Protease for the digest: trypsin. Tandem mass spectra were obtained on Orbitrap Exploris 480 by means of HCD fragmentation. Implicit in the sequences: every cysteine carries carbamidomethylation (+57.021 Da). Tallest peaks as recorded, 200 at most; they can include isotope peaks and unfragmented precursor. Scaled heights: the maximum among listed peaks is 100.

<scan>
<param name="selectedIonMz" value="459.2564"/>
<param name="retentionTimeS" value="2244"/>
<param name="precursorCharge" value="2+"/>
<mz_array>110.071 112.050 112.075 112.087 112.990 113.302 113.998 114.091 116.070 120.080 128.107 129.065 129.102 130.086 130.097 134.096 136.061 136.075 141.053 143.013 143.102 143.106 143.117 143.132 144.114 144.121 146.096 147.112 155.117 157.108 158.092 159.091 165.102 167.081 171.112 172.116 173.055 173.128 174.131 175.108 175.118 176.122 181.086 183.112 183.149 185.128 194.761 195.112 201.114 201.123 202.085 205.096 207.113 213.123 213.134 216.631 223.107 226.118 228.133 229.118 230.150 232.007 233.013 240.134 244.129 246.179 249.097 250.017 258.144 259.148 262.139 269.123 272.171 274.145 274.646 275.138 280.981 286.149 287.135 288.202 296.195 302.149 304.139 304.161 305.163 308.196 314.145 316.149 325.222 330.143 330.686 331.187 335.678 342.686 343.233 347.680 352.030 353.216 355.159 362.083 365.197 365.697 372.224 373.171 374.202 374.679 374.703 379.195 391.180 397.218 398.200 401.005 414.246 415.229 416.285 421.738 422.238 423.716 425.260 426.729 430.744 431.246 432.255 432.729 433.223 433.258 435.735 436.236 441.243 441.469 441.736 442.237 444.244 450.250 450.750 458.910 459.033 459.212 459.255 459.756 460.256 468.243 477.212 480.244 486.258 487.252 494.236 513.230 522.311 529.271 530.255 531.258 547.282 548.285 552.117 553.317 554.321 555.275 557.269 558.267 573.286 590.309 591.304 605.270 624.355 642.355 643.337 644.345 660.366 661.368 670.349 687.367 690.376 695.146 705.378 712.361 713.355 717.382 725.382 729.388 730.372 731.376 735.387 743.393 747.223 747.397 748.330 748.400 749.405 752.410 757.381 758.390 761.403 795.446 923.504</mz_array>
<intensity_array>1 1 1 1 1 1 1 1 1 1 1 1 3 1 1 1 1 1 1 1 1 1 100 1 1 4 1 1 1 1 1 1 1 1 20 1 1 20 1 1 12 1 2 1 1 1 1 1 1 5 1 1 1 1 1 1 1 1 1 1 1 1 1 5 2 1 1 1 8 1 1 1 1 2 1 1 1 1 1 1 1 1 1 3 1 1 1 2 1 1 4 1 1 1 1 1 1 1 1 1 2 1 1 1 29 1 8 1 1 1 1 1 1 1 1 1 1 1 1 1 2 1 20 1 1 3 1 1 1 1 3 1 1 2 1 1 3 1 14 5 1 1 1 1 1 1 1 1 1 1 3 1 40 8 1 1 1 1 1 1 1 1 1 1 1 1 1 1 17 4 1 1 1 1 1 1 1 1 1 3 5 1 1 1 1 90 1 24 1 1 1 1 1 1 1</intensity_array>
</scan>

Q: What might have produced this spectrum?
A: GISIDKER
Certainty: 99%
Close rivals: n/a

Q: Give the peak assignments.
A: 143.117 a2; 747.397 y6; 547.282 y4; 374.202 y6++; 748.400 y6 isotope; 432.255 y3; 171.112 b2; 173.128 internal-IS-CO; 660.366 y5; 459.255 precursor++; 175.118 y1; 258.144 b3; 374.703 y6++ isotope; 548.285 y4 isotope; 730.372 y6-NH3; 201.123 internal-IS; 459.756 precursor++ isotope; 240.134 b3-H2O; 144.121 a2 isotope; 330.686 y5++; 661.368 y5 isotope; 729.388 y6-H2O; 433.258 y3 isotope; 304.161 y2; 530.255 y4-NH3; 450.250 precursor-H2O++; 430.744 y7++; 244.129 internal-DK; 365.197 y6-H2O++; 316.149 internal-SID; 274.145 y4++; 731.376 y6-NH3 isotope; 415.229 y3-NH3; 112.087 imm R-NH3; 172.116 b2 isotope; 174.131 internal-IS-CO isotope; 331.187 y5++ isotope; 749.405 y6 2nd isotope; 643.337 y5-NH3; 431.246 y7++ isotope; 450.750 precursor-H2O++ isotope; 353.216 b4-H2O; 259.148 b3 isotope; 229.118 internal-ID; 531.258 y4-NH3 isotope; 529.271 y4-H2O; 355.159 internal-DKE-H2O; 743.393 b7; 373.171 internal-DKE; 486.258 b5; 421.738 y7-H2O++; 365.697 y6-H2O++ isotope; 176.122 y1 isotope; 183.112 internal-IS-H2O; 444.244 internal-SIDK; 460.256 precursor++ 2nd isotope; 642.355 y5-H2O; 230.150 a3; 158.092 y1-NH3; 287.135 y2-NH3; 644.345 y5-NH3 isotope; 305.163 y2 isotope; 468.243 b5-H2O; 286.149 y2-H2O; 274.646 y4++ isotope; 725.382 b7-H2O; 157.108 y1-H2O; 414.246 y3-H2O; 422.238 y7-H2O++ isotope

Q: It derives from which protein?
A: BnaA10g03690D protein (BnaA10g03690D, A0A078IAU6, Brassica napus), residues 190 to 197 (shared; other genes: 2).

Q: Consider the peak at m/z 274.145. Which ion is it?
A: Peak m/z 274.145 -> y4++: the last 4 residues (DKER), charge 2+.

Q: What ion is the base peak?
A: Assignment for m/z 143.117: a2, i.e. the first 2 residues (GI), charge 1+, minus CO.

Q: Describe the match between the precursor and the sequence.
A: Error +0.5 ppm vs. calculated m/z 459.2562.